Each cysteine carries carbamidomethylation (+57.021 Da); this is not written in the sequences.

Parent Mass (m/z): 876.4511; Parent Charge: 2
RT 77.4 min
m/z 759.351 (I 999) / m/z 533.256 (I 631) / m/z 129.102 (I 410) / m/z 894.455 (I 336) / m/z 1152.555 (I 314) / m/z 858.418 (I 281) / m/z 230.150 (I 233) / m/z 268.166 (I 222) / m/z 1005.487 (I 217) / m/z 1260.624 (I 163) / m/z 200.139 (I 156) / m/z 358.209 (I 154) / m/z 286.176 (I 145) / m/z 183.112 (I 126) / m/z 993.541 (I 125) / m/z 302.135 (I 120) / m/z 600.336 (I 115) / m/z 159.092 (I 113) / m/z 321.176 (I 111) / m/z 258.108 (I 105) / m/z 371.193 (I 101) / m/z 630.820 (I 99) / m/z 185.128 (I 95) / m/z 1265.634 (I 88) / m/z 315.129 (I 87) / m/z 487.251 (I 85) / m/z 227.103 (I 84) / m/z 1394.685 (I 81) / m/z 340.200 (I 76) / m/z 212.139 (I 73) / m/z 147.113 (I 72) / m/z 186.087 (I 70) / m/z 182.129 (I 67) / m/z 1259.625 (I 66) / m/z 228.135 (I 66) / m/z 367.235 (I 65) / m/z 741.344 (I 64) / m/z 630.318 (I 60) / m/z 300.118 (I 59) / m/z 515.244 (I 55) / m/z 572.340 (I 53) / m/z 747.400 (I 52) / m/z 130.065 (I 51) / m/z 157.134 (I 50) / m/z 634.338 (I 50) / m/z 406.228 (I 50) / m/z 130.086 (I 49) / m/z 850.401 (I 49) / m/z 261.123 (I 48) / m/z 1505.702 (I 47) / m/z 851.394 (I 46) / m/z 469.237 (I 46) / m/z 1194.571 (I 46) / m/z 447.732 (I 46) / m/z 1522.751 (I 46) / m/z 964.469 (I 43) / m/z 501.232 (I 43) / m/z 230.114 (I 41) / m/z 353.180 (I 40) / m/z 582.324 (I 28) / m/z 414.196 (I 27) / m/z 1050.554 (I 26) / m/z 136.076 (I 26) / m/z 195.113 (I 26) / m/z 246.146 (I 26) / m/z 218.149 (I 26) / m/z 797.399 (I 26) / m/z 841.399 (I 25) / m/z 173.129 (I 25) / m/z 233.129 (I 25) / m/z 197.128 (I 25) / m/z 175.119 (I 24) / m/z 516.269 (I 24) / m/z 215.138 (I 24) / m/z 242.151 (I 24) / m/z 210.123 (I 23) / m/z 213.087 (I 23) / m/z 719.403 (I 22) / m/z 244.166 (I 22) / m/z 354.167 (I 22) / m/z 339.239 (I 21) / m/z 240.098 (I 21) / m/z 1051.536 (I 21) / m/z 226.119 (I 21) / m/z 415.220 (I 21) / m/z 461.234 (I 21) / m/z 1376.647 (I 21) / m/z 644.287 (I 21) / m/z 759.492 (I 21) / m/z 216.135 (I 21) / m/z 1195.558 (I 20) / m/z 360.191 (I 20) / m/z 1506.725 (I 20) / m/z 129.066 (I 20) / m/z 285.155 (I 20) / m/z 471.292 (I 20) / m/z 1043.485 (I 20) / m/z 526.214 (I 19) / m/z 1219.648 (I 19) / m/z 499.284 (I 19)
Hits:
* TKQEIFFVPEPDSSK	90%
Mods: none; Molecular formula: C80H122N18O26; Bonds covered: 10 of 14; From protein: Dolichyl-diphosphooligosaccharide--protein glycosyltransferase subunit 2 (NEMVEDRAFT_v1g245416, A7SI16); Species: Nematostella vectensis; Precursor neutral mass: 1750.888 Da; Residues the ladder does not order: T1-K2, P9-E10, P11-D12
Peak assignments:
- y1, 147.113
- y3, 321.176
- y5, 533.256
- y7, 759.351
- y8, 858.418
- y9, 1005.487
- y10, 1152.555
- y11, 1265.634
- y12, 1394.685
- y13, 1522.751
- b2, 230.150
- b3, 358.209
- b4, 487.251
- b5, 600.336
- b6, 747.400
- b7^2+, 447.732
- b8, 993.541
- b10, 1219.648
- y1-18, 129.102
- y1-17, 130.086
- y2-18, 216.135
- y5-18, 515.244
- y6-18, 644.287
- y7-18, 741.344
- y8-17, 841.399
- y13-17, 1505.702
- b2-18, 212.139
- b3-18, 340.200
- b4-18, 469.237
- b5-18, 582.324
- a5, 572.340
- a6, 719.403
- int VP, 197.128
- int PD, 213.087
- int PE, 227.103
- int QE-28, 230.114
- int QE-18, 240.098
- int QE, 258.108
- int PDS, 300.118
- int QEI-18, 353.180
- int QEI, 371.193
- int KQEI, 499.284
- int PEPDS, 526.214

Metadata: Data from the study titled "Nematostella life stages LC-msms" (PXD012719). Species: Nematostella vectensis. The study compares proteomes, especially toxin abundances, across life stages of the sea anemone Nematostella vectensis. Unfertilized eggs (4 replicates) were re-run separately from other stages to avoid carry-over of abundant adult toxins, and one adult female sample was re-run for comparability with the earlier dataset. The proteins underwent trypsin digestion. Which instrument and fragmentation? Q Exactive and HCD.